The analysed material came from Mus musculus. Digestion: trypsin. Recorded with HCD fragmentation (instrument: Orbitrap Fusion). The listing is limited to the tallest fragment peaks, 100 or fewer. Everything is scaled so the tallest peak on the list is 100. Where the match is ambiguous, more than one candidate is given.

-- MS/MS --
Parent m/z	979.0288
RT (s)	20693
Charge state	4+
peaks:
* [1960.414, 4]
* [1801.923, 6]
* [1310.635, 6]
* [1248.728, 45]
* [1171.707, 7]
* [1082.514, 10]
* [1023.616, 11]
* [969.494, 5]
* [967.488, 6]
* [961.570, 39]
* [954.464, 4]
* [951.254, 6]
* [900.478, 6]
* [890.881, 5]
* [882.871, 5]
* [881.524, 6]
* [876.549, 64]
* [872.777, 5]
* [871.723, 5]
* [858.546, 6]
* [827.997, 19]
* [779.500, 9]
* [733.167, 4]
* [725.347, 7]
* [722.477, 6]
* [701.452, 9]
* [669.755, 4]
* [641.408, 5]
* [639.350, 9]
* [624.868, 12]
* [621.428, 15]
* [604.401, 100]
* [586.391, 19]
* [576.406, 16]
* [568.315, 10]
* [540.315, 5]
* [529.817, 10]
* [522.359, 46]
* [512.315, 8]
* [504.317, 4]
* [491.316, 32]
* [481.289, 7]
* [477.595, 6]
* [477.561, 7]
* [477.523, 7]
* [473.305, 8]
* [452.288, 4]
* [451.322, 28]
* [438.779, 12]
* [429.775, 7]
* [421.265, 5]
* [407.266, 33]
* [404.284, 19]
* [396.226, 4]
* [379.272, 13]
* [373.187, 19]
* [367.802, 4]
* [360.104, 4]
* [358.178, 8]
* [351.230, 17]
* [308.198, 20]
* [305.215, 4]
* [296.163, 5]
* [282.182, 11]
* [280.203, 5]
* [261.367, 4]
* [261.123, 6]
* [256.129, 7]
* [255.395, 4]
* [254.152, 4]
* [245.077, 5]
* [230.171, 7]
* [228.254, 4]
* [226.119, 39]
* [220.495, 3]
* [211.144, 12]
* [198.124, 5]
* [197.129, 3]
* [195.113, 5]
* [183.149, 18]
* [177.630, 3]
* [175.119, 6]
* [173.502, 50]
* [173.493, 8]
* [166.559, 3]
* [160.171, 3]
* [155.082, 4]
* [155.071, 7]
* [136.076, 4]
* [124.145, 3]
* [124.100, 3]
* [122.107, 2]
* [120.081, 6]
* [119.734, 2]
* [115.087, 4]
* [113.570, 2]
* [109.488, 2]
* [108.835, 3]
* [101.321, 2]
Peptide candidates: {"[TMTpro]-VSIPPYPIAGGVDDLDEDTPPIVPQFPGTVAK[TMTpro]": "fairly high"}
Mods: a TMTpro tag on the N-terminus and a TMTpro tag on K32 | Monoisotopic mass: 3912.1058 Da | Error: -5.0 ppm | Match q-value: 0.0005 | Organism: Mus musculus | Measured neutral mass: 3912.086 Da | Order not shown by the fragments: P5-Y6, P7-I8, A9-T19, P20-V23, P24-Q25
Matched peaks: 604.401 b3; 876.549 y6; 522.359 y2; 1248.728 y9; 226.119 int(PQ); 961.570 b6; 407.266 int(PPIV); 491.316 b2; 451.322 y1; 308.198 int(IPP); 827.997 y13^2; 373.187 int(PQF); 586.391 b3-18; 404.284 b1; 183.149 int(IP-28); 576.406 a3; 621.428 y3; 438.779 y6^2; 624.868 y9^2; 211.144 int(IP); 1023.616 y7; 282.182 int(PIA); 568.315 int(PPYPI); 701.452 b4; 779.500 y5; 639.350 int(PPYPIA); 512.315 y7^2; 473.305 b2-18; 358.178 int(PPY); 256.129 int(PGT); 429.775 y6-18^2; 1171.707 b8; 120.081 imm(F); 858.546 y6-18; 261.123 int(PY); 722.477 y4; 198.124 int(PQ-28); 245.077 int(DE); 296.163 int(TPP); 195.113 int(PP); 360.104 int(DED); 504.317 int(PPIVP); 396.226 int(PIAGG); 305.215 whole tag; 155.082 int(PG); 136.076 imm(Y); 197.129 int(VP)